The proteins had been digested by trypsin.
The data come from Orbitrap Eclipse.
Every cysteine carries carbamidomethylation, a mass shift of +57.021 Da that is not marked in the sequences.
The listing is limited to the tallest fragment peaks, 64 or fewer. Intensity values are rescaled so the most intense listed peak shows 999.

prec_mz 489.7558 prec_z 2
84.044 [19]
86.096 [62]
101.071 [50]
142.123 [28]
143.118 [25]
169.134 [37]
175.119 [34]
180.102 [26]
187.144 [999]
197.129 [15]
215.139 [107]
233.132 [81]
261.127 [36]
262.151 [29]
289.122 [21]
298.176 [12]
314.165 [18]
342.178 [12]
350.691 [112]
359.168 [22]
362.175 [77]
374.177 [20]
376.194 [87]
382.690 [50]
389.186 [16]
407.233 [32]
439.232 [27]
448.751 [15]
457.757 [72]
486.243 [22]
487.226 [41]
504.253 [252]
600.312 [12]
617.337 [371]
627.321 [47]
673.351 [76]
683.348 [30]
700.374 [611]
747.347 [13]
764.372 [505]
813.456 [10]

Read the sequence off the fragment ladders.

Neutral precursor mass: 977.497 Da, from m/z 489.7558 at charge 2+.

Stepping through the y ions from the C-terminus, beginning from water plus a proton (19.018):
y1 175.119: +156.101 = R
y2 262.151: +87.032 = S
y3 376.194: +114.043 = N
y4 504.253: +128.059 = Q
y5 617.337: +113.084 = L/I
y6 764.372: +147.035 = M(+15.99)
Final y -> MH+: 214.13 = a gap that fits L/I + T (order open)

b-ion series, N-terminus onward, starting at 1.007 (a proton):
b2 215.139: +214.132 = a gap that fits L/I + T (order open)
b3 362.175: +147.036 = M(+15.99)

These steps get as far as (214.132 Da)M[+15.9949]LQNSR, leaving the gaps open. L = Leu or Ile.

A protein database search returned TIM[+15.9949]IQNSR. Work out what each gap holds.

TI accounts for the 214.132 gap (calc. 214.132).
Total: 977.496 Da calculated, 977.497 Da from the precursor.

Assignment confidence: very strong
Peak identities: 84.044 [immonium Q-17], 86.096 [immonium L/I], 101.071 [immonium Q], 175.119 [y1], 187.144 [a2], 197.129 [b2-18], 215.139 [b2], 233.132 [internal-IM[+15.9949]-28], 261.127 [internal-IM[+15.9949]], 262.151 [y2], 298.176 [b3-64], 350.691 [y6-64^2], 359.168 [y3-17], 362.175 [b3], 374.177 [y6-17^2], 376.194 [y3], 382.690 [y6^2], 389.186 [internal-M[+15.9949]IQ], 407.233 [y7-64^2], 439.232 [y7^2], 457.757 [precursor-64^2], 486.243 [y4-18], 487.226 [y4-17], 504.253 [y4], 600.312 [y5-17], 617.337 [y5], 700.374 [y6-64], 747.347 [y6-17], 764.372 [y6], 813.456 [y7-64]